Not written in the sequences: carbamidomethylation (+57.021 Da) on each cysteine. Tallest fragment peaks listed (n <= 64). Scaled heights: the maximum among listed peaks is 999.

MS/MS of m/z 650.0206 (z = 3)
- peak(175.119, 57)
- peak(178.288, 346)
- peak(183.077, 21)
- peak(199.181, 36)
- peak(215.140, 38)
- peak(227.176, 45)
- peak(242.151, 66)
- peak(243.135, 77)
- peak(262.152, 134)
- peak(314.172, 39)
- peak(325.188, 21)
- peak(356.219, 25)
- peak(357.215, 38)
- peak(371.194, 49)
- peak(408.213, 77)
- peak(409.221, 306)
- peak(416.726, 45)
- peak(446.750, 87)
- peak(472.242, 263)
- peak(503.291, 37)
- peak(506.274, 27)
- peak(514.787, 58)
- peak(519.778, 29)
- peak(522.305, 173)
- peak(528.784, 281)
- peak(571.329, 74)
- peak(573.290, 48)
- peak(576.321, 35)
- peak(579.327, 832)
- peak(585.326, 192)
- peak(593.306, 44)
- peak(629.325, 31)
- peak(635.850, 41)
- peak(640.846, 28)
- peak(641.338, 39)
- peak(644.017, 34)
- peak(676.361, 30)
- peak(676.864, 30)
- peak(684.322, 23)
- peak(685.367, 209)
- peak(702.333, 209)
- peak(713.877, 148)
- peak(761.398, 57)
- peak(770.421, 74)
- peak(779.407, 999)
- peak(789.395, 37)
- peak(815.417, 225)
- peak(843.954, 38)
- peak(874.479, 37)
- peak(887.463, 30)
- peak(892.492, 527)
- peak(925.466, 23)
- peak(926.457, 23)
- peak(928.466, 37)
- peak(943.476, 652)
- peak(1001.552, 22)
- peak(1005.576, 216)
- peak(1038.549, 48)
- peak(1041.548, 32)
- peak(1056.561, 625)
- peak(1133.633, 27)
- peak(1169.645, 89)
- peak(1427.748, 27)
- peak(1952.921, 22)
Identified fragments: [(175.119, "y1"), (262.152, "y2"), (409.221, "y3"), (522.305, "y4"), (579.327, "y5"), (779.407, "y7"), (892.492, "y8"), (446.750, "y8++"), (1005.576, "y9"), (503.291, "y9++"), (1133.633, "y10"), (357.215, "b3"), (573.290, "b5"), (702.333, "b6"), (815.417, "b7"), (408.213, "b7++"), (943.476, "b8"), (472.242, "b8++"), (1056.561, "b9"), (528.784, "b9++"), (1169.645, "b10"), (585.326, "b10++"), (685.367, "b12++"), (713.877, "b13++"), (770.421, "b14++"), (843.954, "b15++"), (887.463, "b16++"), (761.398, "y7-H2O"), (874.479, "y8-H2O"), (684.322, "b6-H2O"), (925.466, "b8-H2O"), (926.457, "b8-NH3"), (1038.549, "b9-H2O"), (519.778, "b9-H2O++"), (576.321, "b10-H2O++"), (640.846, "b11-H2O++"), (641.338, "b11-NH3++"), (676.361, "b12-H2O++"), (644.017, "precursor-H2O+++"), (199.181, "int IL-CO"), (215.140, "int EL-CO"), (227.176, "int IL"), (242.151, "int LQ"), (243.135, "int EL"), (314.172, "int LEA"), (356.219, "int ILE"), (371.194, "int ELQ"), (676.864, "b12-H2O++ iso1")]
First choice: KDLSEELQILEAGLFSR
Assignment confidence: secure
Competing matches: n/a
Calculated monoisotopic mass: 1947.0313 Da
Precursor mass error: +4.4 ppm
Intensity explained: 89%
Source protein: DNA-directed RNA polymerase subunit beta (rpoB, P0A8V4)
Species: Escherichia coli
Residues the ladder does not order: K1-L3, S4-E5, E11-A12

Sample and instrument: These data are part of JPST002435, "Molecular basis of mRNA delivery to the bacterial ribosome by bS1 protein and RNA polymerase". Organism(s): Escherichia coli. Enzymatic digestion was performed using trypsin. Acquisition: HCD on Orbitrap Fusion Lumos.